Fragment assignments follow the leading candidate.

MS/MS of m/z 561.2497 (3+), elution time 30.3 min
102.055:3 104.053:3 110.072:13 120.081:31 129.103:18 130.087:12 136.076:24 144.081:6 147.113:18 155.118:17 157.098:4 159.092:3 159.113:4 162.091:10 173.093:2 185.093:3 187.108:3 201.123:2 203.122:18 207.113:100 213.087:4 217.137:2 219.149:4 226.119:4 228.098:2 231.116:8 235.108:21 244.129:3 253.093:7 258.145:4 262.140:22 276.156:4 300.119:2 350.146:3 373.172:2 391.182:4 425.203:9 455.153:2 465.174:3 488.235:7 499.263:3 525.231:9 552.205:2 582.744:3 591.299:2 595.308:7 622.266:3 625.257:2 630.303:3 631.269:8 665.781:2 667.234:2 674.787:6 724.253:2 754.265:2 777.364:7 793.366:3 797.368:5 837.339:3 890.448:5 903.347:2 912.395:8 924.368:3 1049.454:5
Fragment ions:
H immonium	110.072
F immonium	120.081
y1-H2O	129.103
y1-NH3	130.087
Y immonium	136.076
y1	147.113
int SP-CO	157.098
int VS-CO	159.113
int SP	185.093
int VS	187.108
a2	207.113
int PD	213.087
b2	235.108
y2-H2O	244.129
int DH	253.093
y2	262.140
int SPD	300.119
int PDH	350.146
int SDGL	373.172
y3	425.203
int DHDS	455.153
int PDHD	465.174
y9^2	525.231
int PDHDS	552.205
y10^2	582.744
y5	595.308
y11-H2O^2	622.266
y11^2	631.269
y12-H2O^2	665.781
int PDHDSD	667.234
y12^2	674.787
y7	797.368
y8	912.395
y9	1049.454
Match: SFVSPDHDSDGLYDK (prob. 99%)
Modifications: none
Theoretical neutral mass: 1680.7267 Da
Precursor error: +0.3 ppm
Backbone bonds with an ion: 11 of 14
Species: Mus musculus
Measured neutral mass: 1680.727 Da
Another precursor seems to contribute: VMIGESIDEK, 2+, precursor 560.78. Ions: b2 231.116, y2 276.156, y3 391.182, y5 591.299, y7 777.364, y8 890.448

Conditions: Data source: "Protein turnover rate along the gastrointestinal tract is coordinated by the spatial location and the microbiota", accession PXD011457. The sample originates from Mus musculus. Digestion of the proteins employed trypsin. For these spectra the fragmentation method was HCD.